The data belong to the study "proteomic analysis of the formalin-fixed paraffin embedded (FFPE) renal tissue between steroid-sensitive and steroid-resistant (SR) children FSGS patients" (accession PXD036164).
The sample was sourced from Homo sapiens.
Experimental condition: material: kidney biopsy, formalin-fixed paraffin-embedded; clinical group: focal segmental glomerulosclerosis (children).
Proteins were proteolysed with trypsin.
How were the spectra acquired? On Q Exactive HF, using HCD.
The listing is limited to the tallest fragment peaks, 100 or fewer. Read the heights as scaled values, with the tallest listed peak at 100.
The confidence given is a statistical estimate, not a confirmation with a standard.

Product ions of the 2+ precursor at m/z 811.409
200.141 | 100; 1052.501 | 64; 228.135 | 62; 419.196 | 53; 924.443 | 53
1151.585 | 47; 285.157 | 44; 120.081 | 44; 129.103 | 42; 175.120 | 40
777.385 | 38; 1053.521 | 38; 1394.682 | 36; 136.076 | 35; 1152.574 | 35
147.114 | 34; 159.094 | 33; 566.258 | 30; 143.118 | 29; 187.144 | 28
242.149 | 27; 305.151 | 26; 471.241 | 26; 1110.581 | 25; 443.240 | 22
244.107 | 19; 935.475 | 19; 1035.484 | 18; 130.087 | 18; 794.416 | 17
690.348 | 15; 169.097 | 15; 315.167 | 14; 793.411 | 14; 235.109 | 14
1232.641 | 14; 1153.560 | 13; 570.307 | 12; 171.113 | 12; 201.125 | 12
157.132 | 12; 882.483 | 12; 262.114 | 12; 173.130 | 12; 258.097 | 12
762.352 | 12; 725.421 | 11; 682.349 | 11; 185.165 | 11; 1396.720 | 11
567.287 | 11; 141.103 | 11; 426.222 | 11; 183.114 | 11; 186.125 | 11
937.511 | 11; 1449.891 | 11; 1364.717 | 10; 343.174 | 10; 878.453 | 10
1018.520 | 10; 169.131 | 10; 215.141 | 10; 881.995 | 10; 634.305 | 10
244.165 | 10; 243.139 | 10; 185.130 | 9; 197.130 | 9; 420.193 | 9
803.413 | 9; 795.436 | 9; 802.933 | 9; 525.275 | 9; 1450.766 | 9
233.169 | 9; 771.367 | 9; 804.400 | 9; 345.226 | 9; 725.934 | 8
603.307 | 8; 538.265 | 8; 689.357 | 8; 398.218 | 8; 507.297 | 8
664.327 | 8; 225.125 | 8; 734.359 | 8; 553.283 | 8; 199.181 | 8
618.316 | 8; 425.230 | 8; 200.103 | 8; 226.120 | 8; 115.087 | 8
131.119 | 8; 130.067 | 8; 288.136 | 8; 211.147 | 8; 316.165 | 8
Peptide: [+57.0215]-GLGWVQFSSEEGLR
Confidence: 0.70
Alternative assignments: something unlisted 0.30
Precursor neutral mass: 1620.803 Da
Annotated peaks: 120.081 -> F immonium, 159.094 -> W immonium, 175.120 -> y1, 200.141 -> a2, 228.135 -> b2, 285.157 -> b3, 345.226 -> y3, 443.240 -> a4, 471.241 -> b4, 567.287 -> y10-H2O^2+, 570.307 -> b5, 603.307 -> y5, 690.348 -> y6, 777.385 -> y7, 924.443 -> y8, 1035.484 -> y9-NH3, 1052.501 -> y9, 1151.585 -> y10, 1394.682 -> y12